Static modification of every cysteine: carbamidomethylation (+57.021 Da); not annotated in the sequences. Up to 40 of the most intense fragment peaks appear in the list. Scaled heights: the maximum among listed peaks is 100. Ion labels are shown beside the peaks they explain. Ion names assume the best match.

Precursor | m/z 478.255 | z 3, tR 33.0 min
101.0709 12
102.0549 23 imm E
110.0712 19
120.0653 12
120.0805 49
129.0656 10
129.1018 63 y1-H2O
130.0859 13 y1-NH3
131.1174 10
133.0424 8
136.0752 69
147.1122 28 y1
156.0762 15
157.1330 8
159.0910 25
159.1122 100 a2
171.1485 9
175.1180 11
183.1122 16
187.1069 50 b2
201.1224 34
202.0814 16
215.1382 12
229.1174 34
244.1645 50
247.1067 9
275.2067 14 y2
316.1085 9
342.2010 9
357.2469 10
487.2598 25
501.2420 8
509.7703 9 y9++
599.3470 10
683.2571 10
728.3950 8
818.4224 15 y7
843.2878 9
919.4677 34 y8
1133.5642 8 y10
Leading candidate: SVLDVTDDEAIKK
Chance of being right: 99%
Modifications: none | Elemental formula: C61H105N15O24 | Monoisotopic mass: 1431.7457 Da | Bonds covered: 7 of 12 | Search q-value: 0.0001 | Source protein: Dehydrogenase/reductase SDR family member 6 (LOC116290964, A0A6P8HG57) | Residues: 62-74 | Specificity: one end was not made by the enzyme | Residues whose order the peaks leave open: S1-V2, D7-I11

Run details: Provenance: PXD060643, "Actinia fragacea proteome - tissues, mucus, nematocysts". The sample under study is from Actinia fragacea. The sample: extract: SDT buffer protein extract, trypsin digest. Digestion: trypsin. Precursors were fragmented using HCD; instrument: Q Exactive HF.